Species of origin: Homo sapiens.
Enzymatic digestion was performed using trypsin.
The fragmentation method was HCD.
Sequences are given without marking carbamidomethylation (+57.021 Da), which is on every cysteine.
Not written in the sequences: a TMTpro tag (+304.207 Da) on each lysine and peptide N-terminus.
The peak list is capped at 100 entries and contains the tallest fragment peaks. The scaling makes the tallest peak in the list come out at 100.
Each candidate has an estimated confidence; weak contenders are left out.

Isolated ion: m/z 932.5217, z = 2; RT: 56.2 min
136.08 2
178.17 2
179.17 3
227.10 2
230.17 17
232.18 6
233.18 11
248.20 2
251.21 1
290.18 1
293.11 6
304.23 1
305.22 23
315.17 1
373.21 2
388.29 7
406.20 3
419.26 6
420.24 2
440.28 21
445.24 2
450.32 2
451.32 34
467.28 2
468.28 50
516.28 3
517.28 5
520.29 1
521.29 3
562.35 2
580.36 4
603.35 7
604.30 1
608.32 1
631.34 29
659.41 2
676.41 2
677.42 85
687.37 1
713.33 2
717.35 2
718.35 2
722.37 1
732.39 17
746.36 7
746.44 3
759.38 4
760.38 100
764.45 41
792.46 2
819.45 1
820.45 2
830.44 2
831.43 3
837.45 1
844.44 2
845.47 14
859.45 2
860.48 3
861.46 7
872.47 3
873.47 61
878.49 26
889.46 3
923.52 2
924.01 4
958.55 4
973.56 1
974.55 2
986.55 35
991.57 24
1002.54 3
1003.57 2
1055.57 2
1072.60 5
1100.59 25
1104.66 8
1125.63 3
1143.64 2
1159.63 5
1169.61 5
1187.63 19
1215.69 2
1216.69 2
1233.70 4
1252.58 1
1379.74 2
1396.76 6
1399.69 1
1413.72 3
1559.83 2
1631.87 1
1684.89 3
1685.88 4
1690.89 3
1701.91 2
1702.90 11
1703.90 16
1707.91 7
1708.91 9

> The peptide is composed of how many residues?
It contains 12 residues.

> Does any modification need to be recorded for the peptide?
No reportable modification.

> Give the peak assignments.
y1+ +K 451.32
y2+ +E 580.36
y3+ +P 677.42
y4+ +S 764.45
b2+ +ES 521.29
b3+ +S 608.32
b7+ 1003.57
b8+ +P 1100.59
b9+ +S 1187.63
b11+ +PE 1413.72
y2-H2O+ 562.35
y3-H2O+ 659.41
y4-H2O+ 746.44
b4-H2O+ 687.37
b9-H2O+ 1169.61
a8+ 1072.60
a9+ 1159.63
parent-H2O++ 923.52
parent-NH3++ 924.01
cleaved tag 305.22

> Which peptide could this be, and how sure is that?
ESSPAARPSPEK (firm)